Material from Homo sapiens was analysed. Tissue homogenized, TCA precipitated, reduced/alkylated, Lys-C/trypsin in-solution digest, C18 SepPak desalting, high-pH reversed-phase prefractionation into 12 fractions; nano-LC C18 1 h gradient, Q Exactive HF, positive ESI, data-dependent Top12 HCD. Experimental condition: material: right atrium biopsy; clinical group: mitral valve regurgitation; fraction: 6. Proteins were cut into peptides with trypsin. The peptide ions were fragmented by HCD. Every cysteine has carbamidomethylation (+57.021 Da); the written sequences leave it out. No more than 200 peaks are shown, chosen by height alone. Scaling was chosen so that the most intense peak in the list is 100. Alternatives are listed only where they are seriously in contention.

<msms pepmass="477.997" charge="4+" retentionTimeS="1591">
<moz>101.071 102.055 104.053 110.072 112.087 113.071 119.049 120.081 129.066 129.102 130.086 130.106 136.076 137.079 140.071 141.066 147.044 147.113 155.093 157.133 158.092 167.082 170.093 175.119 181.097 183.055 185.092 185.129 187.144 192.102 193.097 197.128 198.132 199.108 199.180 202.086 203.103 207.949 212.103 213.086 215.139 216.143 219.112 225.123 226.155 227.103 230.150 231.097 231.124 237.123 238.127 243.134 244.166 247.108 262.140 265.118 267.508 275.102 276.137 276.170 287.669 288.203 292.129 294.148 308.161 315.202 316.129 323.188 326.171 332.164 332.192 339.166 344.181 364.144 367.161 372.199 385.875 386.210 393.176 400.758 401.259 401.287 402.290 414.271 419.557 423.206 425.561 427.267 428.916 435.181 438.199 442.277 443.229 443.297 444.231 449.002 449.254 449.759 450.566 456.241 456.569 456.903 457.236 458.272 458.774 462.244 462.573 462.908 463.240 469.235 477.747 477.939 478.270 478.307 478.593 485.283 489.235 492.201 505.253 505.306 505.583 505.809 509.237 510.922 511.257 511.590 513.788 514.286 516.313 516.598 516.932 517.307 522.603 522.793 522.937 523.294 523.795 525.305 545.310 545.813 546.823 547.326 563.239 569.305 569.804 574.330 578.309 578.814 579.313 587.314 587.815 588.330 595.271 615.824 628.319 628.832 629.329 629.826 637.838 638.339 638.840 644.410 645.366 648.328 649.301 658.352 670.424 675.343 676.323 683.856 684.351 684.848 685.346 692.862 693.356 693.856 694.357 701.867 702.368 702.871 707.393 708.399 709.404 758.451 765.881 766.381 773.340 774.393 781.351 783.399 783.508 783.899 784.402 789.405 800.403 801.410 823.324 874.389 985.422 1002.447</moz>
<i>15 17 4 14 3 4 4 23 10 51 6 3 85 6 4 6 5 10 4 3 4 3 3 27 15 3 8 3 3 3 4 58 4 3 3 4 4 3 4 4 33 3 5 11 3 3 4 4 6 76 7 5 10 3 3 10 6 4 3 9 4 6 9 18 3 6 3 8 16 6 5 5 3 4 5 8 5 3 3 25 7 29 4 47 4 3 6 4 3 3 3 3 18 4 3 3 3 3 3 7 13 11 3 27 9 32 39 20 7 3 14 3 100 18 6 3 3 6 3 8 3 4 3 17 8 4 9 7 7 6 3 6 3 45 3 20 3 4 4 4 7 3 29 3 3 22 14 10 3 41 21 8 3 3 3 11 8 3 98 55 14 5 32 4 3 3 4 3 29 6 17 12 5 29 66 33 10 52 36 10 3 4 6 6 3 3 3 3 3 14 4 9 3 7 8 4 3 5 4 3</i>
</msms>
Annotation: 175.119 -> y1 +R; 288.203 -> y2 +L; 401.287 -> y3 +I; 516.313 -> y4 +N[Deamidated]; 644.410 -> y5 +K; 400.758 -> y6²⁺ +R; 267.508 -> y6³⁺; 458.272 -> y7²⁺ +D; 522.793 -> y8²⁺ +E; 587.314 -> y9²⁺ +E; 637.838 -> y10²⁺ +T; 425.561 -> y10³⁺; 701.867 -> y11²⁺ +Q; 783.399 -> y12²⁺ +Y; 522.603 -> y12³⁺; 243.134 -> b2 +EL; 344.181 -> b3 +T; 158.092 -> y1-NH3; 513.788 -> y8-H2O²⁺; 578.309 -> y9-H2O²⁺; 628.832 -> y10-H2O²⁺; 692.862 -> y11-H2O²⁺; 693.356 -> y11-NH3²⁺; 774.393 -> y12-H2O²⁺; 225.123 -> b2-H2O; 326.171 -> b3-H2O; 489.235 -> b4-H2O; 102.055 -> a1; 215.139 -> a2; 203.103 -> internal TE-CO; 213.086 -> internal TE-H2O; 231.097 -> internal TE; 237.123 -> internal TY-CO; 247.108 -> internal TY-H2O; 265.118 -> internal TY; 292.129 -> internal YQ; 393.176 -> internal TYQ; 101.071 -> imm(Q); 112.087 -> imm(R-NH3); 136.076 -> imm(Y); 137.079 -> imm(Y)+i; 216.143 -> a2+i; 238.127 -> internal TY-CO+i; 401.259 -> y6²⁺+i; 402.290 -> y3+i; 458.774 -> y7²⁺+i; 514.286 -> y8-H2O²⁺+i; 522.937 -> y12³⁺+i; 523.294 -> y8²⁺+i; 523.795 -> y8²⁺+2i; 578.814 -> y9-H2O²⁺+i; 579.313 -> y9-H2O²⁺+2i; 587.815 -> y9²⁺+i; 629.329 -> y10-H2O²⁺+i; 629.826 -> y10-H2O²⁺+2i; 638.339 -> y10²⁺+i; 638.840 -> y10²⁺+2i; 693.856 -> y11-NH3²⁺+i; 694.357 -> y11-NH3²⁺+2i; 702.368 -> y11²⁺+i; 702.871 -> y11²⁺+2i; 783.899 -> y12²⁺+i; 784.402 -> y12²⁺+2i
Likeliest peptide: ELTYQTEEDRKN[Deamidated]ILR
Estimated confidence: tentative, 50%
Next best: ELTYQTEEDRKN[Deamidated]LLR - tentative, 50%
Precursor neutral mass: 1907.959 Da